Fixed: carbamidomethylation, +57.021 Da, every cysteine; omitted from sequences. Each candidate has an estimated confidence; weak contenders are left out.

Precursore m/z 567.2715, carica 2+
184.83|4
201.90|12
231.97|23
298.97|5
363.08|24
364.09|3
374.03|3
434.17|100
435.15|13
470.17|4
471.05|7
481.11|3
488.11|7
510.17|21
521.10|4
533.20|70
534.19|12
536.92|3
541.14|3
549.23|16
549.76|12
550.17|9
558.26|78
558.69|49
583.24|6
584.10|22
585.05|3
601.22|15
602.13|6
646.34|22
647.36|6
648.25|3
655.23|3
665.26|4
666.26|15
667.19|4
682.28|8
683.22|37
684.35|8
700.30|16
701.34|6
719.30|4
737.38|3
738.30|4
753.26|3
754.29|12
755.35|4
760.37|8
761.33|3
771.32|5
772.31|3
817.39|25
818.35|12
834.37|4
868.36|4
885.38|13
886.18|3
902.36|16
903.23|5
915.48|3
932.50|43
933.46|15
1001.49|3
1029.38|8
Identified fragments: [(231.97, "y2"), (363.08, "y3"), (434.17, "y4"), (533.20, "y5"), (646.34, "y6"), (760.37, "y7"), (817.39, "y8"), (932.50, "y9"), (510.17, "y10^2"), (201.90, "b2"), (374.03, "b4"), (488.11, "b5"), (601.22, "b6"), (700.30, "b7"), (771.32, "b8"), (902.36, "b9"), (915.48, "y9-NH3"), (1001.49, "y10-H2O"), (298.97, "b3-H2O"), (470.17, "b5-H2O"), (471.05, "b5-NH3"), (583.24, "b6-H2O"), (584.10, "b6-NH3"), (682.28, "b7-H2O"), (683.22, "b7-NH3"), (753.26, "b8-H2O"), (754.29, "b8-NH3"), (885.38, "b9-NH3"), (558.26, "p-H2O^2"), (364.09, "y3 isotope"), (435.15, "y4 isotope"), (534.19, "y5 isotope"), (585.05, "b6-NH3 isotope"), (602.13, "b6 isotope"), (647.36, "y6 isotope"), (684.35, "b7-NH3 isotope"), (701.34, "b7 isotope"), (755.35, "b8-NH3 isotope"), (761.33, "y7 isotope"), (772.31, "b8 isotope"), (818.35, "y8 isotope"), (886.18, "b9-NH3 isotope"), (903.23, "b9 isotope"), (933.46, "y9 isotope")]
Peptide candidates: {"NSDGNLVAMGR": "99%"}
PTMs: none
Molecular formula: C44H76N16O17S
Monoisotopic mass: 1132.5295 Da
Bonds covered: 9 of 10
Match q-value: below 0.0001
Residues the ladder does not order: G10-R11

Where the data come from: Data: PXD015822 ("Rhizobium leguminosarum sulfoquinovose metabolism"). The origin of the sample is Rhizobium cf. leguminosarum. Whole-cell lysates in SDS buffer, acetone precipitation, urea/thiourea resuspension, TCEP reduction, chloroacetamide alkylation, overnight trypsin digestion, C18 StageTip cleanup; label-free DDA on LTQ Orbitrap Elite. Digestion was done with trypsin. Recorded with CID fragmentation (instrument: LTQ Orbitrap Elite). Fragment masses are of low resolution, good to about 0.5 m/z.